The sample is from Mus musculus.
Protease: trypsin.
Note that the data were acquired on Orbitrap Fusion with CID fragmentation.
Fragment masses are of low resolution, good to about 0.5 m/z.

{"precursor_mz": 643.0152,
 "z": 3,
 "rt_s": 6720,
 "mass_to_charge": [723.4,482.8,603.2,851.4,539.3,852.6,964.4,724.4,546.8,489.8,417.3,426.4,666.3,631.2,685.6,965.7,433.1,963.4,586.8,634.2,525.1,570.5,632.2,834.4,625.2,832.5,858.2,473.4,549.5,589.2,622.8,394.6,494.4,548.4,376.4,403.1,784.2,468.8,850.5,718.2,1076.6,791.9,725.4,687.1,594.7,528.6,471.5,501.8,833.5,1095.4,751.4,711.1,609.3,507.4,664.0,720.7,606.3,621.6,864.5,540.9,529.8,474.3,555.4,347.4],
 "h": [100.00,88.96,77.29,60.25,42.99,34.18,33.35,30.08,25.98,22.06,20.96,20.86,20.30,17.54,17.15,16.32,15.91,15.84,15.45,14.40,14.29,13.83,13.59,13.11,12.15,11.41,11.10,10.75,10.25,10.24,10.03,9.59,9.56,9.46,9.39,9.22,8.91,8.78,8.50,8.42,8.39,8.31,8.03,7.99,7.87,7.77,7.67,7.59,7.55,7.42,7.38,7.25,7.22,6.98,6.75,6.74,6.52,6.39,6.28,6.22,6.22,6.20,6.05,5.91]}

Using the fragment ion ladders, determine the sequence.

Neutral mass 1926.024 Da (precursor m/z 643.0152, 3+).

In the y series, reading runs from the C-terminus and begins at water plus a proton (19.018):
y 347.4: +328.4 = a gap that this step does not resolve
y 494.4: +147.0 = F
y 609.3: +114.9 = D
y 666.3: +57.0 = G
y 723.4: +57.1 = G
y 851.4: +128.0 = Q
y 964.4: +113.0 = L/I
y 1095.4: +131.0 = M
What remains between the final y ion and the whole peptide (MH+)? 831.6 = a gap that this step does not resolve

b series (read from the N-terminus; start 1.007, a proton):
b 570.5: +569.5 = a gap that this step does not resolve
b 685.6: +115.1 = D
b 832.5: +146.9 = F
b 963.4: +130.9 = M
b 1076.6: +113.2 = L/I

From these steps alone: {569.5}DFMLQGGDF{328.4}. L is written for L/I.

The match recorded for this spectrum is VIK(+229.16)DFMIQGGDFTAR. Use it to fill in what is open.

- VIK(+229.16): calculated 569.410, observed 569.5
- TAR: calculated 328.186, observed 328.4
Its calculated mass is 1926.024 Da, and the precursor gives 1926.024.

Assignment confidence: very high
Labelled peaks: y3 = 347.4; y8(2+) = 426.4; y9(2+) = 482.8; y4 = 494.4; b7(2+) = 539.3; y10(2+) = 548.4; b3 = 570.5; b8(2+) = 603.2; y5 = 609.3; y6 = 666.3; b4 = 685.6; y7 = 723.4; y7 M+1 = 724.4; b5 = 832.5; b5 M+1 = 833.5; y8 = 851.4; y8 M+1 = 852.6; y13(2+) = 858.2; b6 = 963.4; y9 = 964.4; b7 = 1076.6; y10 = 1095.4